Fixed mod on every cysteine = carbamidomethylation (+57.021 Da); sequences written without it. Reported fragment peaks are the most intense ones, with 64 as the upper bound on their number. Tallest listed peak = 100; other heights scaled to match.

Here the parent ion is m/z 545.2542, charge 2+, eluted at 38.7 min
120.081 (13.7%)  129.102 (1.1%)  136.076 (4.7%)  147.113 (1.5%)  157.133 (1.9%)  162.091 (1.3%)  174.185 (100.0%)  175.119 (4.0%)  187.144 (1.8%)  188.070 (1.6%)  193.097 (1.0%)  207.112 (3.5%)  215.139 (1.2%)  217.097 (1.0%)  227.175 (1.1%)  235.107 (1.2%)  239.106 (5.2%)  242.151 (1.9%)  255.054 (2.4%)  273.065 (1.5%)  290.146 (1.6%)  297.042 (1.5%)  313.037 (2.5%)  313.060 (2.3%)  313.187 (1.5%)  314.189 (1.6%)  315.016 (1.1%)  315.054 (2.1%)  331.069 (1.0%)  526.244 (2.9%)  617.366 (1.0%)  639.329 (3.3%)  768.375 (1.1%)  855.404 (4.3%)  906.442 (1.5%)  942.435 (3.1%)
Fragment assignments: 120.081 -> immonium F | 136.076 -> immonium Y | 855.404 -> y7 | 175.119 -> y1 | 207.112 -> a2 | 639.329 -> y5 | 942.435 -> y8 | 526.244 -> y4 | 235.107 -> b2 | 768.375 -> y6 | 217.097 -> b2-H2O
Peptide: FSSELGYMR, secure
Chemical formula: C48H72N12O15S; Theoretical neutral mass: 1088.4961 Da; Explained intensity: 23%; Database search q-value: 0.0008; Organism: Homo sapiens

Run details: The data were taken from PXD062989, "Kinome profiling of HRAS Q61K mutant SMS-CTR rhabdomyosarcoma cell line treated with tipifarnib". The biological material was derived from Homo sapiens. Study of adaptive kinome responses to the farnesyltransferase inhibitor tipifarnib in an HRAS Q61K mutant fusion-negative rhabdomyosarcoma cell line. Cells were exposed to 100 nM tipifarnib for 24 or 48 hours, and active kinases were captured by multiplexed kinase inhibitor beads for LC-MS profiling. Sample details: strain: SMS-CTR; material: rhabdomyosarcoma cell line; genotype: HRAS Q61K mutant; extract: multiplexed kinase inhibitor bead enrichment. The peptides result from digestion with trypsin. Precursors were fragmented using HCD; instrument: Q Exactive HF.